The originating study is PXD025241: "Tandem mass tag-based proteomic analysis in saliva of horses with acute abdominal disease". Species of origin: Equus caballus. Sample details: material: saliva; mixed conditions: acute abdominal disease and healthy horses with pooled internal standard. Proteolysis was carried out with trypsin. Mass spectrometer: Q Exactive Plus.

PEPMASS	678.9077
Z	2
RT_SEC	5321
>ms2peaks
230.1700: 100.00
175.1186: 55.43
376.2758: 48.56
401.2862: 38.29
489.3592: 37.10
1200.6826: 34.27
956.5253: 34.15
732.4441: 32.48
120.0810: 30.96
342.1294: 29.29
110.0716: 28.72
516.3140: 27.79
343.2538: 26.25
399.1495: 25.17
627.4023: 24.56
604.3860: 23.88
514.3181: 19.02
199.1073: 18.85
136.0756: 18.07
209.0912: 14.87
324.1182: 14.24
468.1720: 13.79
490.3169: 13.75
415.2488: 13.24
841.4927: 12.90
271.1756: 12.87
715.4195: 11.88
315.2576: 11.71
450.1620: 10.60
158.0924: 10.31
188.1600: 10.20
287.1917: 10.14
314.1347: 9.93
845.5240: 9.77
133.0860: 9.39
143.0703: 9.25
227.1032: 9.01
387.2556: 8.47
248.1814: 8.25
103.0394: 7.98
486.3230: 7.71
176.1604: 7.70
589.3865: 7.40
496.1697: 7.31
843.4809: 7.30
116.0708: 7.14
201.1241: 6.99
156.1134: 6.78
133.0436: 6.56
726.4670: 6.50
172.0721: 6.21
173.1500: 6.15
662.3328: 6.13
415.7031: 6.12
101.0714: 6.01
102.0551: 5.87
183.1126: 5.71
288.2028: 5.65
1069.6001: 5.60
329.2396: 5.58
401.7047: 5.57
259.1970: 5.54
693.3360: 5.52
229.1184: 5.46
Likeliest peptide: [+229.1629]-GQVLVDDILR
ID confidence: confident, 99%
PTMs: a TMT 6/10/11-plex tag on the N-terminus; Monoisotopic mass: 1355.7976 Da; Bonds covered: 9 of 9; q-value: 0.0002; Source protein: Fc gamma binding protein (FCGBP, A0A3Q2I7S8); Protein positions: 643-652; Neutral mass: 1355.801 Da
Peaks accounted for: 101.0714 = imm. Q; 158.0924 = y1-NH3; 175.1186 = y1; 230.1700 = cleaved tag; 259.1970 = a1; 271.1756 = y2-NH3; 287.1917 = b1; 288.2028 = y2; 387.2556 = a2; 401.2862 = y3; 415.2488 = b2; 486.3230 = a3; 514.3181 = b3; 516.3140 = y4; 627.4023 = b4; 726.4670 = b5; 841.4927 = b6; 956.5253 = b7; 1069.6001 = b8